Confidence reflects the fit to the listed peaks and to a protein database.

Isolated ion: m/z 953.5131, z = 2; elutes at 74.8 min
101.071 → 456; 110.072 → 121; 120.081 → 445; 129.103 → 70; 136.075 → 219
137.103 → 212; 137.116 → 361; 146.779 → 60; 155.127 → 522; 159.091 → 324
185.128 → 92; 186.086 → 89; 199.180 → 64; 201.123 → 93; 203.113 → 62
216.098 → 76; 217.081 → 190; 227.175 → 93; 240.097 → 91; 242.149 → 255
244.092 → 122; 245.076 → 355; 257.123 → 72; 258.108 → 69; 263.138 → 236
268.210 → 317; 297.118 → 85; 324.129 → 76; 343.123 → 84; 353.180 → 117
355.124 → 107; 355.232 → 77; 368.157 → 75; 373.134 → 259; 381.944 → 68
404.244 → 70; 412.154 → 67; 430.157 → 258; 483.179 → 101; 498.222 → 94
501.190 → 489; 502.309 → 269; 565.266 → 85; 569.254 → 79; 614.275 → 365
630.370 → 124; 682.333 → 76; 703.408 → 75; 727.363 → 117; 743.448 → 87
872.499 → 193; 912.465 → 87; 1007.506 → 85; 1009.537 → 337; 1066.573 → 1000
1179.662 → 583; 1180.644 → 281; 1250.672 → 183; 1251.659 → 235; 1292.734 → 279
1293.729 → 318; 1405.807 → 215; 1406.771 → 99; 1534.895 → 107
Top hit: DEQGALLLGHELQSFLK[Label:13C(6)15N(2)]
Confidence: very high, 99%
Modified residues: a heavy SILAC label on K17
Formula: C79[13C]6H136N20[15N]2O27
Calculated mass: 1905.0087 Da
Precursor mass error: +1.5 ppm
Bond coverage: 14 of 16
Protein match: HMG domain-containing protein 4 (HMGXB4, Q9UGU5)
Position in protein: 230-246
Protein's organism: Homo sapiens
Observed mass: 1905.012 Da
Order not fixed by the main ion series: D1-E2, S14-F15
Fragment ions:
y1: 155.127
y2: 268.210
y4: 502.309
y5: 630.370
y6: 743.448
y7: 872.499
y8: 1009.537
y9: 1066.573
y10: 1179.662
y11: 1292.734
y12: 1405.807
y12²⁺: 703.408
b2: 245.076
b3: 373.134
b4: 430.157
b5: 501.190
b6: 614.275
b7: 727.363
y1-H2O: 137.116
b3-H2O: 355.124
b4-H2O: 412.154
b5-H2O: 483.179
a2: 217.081
int(AL): 185.128
int(QG): 186.086
int(LL-CO): 199.180
int(QS): 216.098
int(LL): 227.175
int(EQ-H2O): 240.097
int(LQ): 242.149
int(QGA): 257.123
int(EQ): 258.108
int(GHE): 324.129
int(GALL): 355.232
Imm-Q: 101.071
Imm-H: 110.072
Imm-F: 120.081
y11 13C: 1293.729

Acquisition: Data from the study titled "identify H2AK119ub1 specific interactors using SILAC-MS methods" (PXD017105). Organism: Homo sapiens. Experimental condition: strain: HEK293T; material: nuclear extract pull-down; extract: mononucleosome pull-down, in-gel digest; bait: H2AK119ub1 mononucleosome and unmodified H2A mononucleosome mixed. Peptides were produced with trypsin as the protease. Acquisition: HCD on Q Exactive.